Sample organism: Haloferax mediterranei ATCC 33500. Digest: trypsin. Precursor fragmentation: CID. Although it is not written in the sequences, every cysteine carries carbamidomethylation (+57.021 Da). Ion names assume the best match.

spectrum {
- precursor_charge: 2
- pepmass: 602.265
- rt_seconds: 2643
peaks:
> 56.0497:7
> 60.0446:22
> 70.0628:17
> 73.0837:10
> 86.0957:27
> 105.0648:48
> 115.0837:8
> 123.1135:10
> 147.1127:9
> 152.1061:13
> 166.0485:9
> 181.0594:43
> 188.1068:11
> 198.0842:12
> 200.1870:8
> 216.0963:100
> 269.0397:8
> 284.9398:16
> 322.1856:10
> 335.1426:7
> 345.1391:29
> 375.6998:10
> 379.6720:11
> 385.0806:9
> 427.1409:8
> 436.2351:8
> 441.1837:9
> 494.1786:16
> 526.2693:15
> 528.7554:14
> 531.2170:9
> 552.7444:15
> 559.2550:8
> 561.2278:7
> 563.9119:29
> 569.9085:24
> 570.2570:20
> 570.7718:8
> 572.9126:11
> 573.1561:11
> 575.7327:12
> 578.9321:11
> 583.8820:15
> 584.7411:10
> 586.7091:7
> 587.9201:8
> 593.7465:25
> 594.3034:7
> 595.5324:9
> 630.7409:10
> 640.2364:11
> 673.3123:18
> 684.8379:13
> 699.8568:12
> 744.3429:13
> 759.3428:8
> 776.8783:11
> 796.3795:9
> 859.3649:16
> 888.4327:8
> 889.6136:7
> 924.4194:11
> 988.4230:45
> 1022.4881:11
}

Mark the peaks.
322.1856 [y2 +FR], 526.2693 [y4 +GF], 673.3123 [y5 +M(ox)], 744.3429 [y6 +A], 859.3649 [y7 +D], 988.4230 [y8 +E], 216.0963 [b2 +SQ], 345.1391 [b3 +E], 924.4194 [y8-CH4SO], 198.0842 [b2-H2O], 60.0446 [a1], 570.2570 [precursor-CH4SO^2], 593.7465 [precursor-NH3^2]

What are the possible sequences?
SQEDAM(ox)GFFR
ID confidence: 90%

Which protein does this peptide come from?
Heme-binding protein (HFX_1953, I3R5Y9), residues 477 to 486.